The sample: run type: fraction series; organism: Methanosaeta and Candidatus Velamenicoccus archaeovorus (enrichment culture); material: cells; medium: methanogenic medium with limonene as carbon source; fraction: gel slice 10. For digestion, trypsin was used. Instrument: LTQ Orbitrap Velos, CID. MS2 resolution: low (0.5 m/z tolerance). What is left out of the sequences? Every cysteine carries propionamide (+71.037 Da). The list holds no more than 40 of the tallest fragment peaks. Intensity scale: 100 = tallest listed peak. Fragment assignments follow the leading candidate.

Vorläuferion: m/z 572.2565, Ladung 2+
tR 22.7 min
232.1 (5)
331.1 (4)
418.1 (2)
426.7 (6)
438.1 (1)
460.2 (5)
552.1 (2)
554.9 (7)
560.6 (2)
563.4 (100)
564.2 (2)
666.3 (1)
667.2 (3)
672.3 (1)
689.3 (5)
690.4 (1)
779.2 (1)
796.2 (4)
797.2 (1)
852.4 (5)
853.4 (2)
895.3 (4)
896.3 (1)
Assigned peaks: 232.1 is y2 +GR, 331.1 is y3 +V, 460.2 is y4 +E, 689.3 is y6 +ND, 852.4 is y7 +Y, 426.7 is y7(2+), 438.1 is b3-NH3, 666.3 is b5-H2O, 667.2 is b5-NH3, 796.2 is b6-NH3, 895.3 is b7-NH3, 563.4 is precursor-H2O(2+), 690.4 is y6 13C, 797.2 is b6-NH3 13C, 853.4 is y7 13C, 896.3 is b7-NH3 13C
Suggested sequence: QYYNDEVGR, probability 99%
Modifications: none | Theoretical neutral mass: 1142.4993 Da | Intensity explained: 89% | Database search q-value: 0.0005 | Measured neutral mass: 1142.498 Da | Residues the ladder does not order: Q1-Y2, N4-D5, G8-R9